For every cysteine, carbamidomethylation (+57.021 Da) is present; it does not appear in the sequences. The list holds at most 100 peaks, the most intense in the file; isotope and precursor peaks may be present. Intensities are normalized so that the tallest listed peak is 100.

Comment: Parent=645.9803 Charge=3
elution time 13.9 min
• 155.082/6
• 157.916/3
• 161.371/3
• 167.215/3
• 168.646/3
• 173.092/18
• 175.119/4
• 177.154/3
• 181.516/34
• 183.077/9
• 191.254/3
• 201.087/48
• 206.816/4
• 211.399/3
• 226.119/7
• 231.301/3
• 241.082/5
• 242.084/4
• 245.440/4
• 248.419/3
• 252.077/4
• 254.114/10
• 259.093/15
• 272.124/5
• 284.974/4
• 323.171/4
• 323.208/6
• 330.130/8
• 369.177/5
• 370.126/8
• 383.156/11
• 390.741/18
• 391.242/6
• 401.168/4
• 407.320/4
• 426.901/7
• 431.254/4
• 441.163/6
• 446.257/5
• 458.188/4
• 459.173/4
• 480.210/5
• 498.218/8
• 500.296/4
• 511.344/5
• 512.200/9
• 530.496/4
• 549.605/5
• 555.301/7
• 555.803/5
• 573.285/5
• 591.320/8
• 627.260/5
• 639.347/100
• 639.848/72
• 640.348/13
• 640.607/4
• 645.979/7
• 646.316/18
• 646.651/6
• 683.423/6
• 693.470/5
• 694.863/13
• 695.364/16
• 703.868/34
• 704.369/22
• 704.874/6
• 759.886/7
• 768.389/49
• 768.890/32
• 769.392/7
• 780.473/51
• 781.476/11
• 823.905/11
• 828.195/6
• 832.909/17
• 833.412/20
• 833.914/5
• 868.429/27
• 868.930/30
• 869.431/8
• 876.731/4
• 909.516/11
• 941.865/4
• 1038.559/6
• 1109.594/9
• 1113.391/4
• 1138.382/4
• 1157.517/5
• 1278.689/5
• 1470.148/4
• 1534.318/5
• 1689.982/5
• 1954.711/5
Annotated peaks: 175.12: y1 +R | 683.42: y6 | 780.47: y7 +P | 390.74: y7 2+ | 909.52: y8 +E | 1038.56: y9 +E | 1109.59: y10 +A | 555.30: y10 2+ | 639.35: y12 2+ +PA | 703.87: y13 2+ +E | 768.39: y14 2+ +E | 832.91: y15 2+ +E | 868.43: y16 2+ +A | 201.09: b2 +EA | 272.12: b3 +A | 401.17: b4 +E | 446.26: y8-H2O 2+ | 694.86: y13-H2O 2+ | 823.91: y15-H2O 2+ | 183.08: b2-H2O | 254.11: b3-H2O | 383.16: b4-H2O | 512.20: b5-H2O | 173.09: a2 | 645.98: precursor 3+ | 241.08: internal EE-H2O | 259.09: internal EE | 323.21: internal PPK | 330.13: internal AEE | 369.18: internal EPAA | 459.17: internal AEEE | 498.22: internal PAAEE | 391.24: y7 2+ isotope | 555.80: y10 2+ isotope | 639.85: y12 2+ isotope | 640.35: y12 2+ 2nd isotope | 695.36: y13-H2O 2+ isotope | 704.37: y13 2+ isotope | 704.87: y13 2+ 2nd isotope | 768.89: y14 2+ isotope | 769.39: y14 2+ 2nd isotope | 781.48: y7 isotope | 833.41: y15 2+ isotope | 833.91: y15 2+ 2nd isotope | 868.93: y16 2+ isotope | 869.43: y16 2+ 2nd isotope
Match: EAAEEEPAAEEPPKSPVR
Chance of being right: 99%
Mods: none
Elemental formula: C82H130N22O32
Calculated monoisotopic mass: 1934.9222 Da
Bonds covered: 11 of 17
Order taken from the database: E1-A2, P7-A8, P13-V17

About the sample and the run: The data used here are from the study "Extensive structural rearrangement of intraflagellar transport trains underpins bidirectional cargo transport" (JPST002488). Organism of origin: Chlamydomonas reinhardtii. The sample: strain: CC-4422 (dhc1b-3, mt+); genotype: dhc1b-3 temperature-sensitive dynein-2 heavy chain mutant; material: cilia; treatment: 34 °C for 10 hours, in situ DSSO cross-linking; medium: Tris-acetate-phosphate (TAP); extract: DSSO cross-linked peptides, size exclusion chromatography fraction; fraction: SEC B2. Digestion was done with trypsin. The mass spectrometer was Orbitrap Eclipse.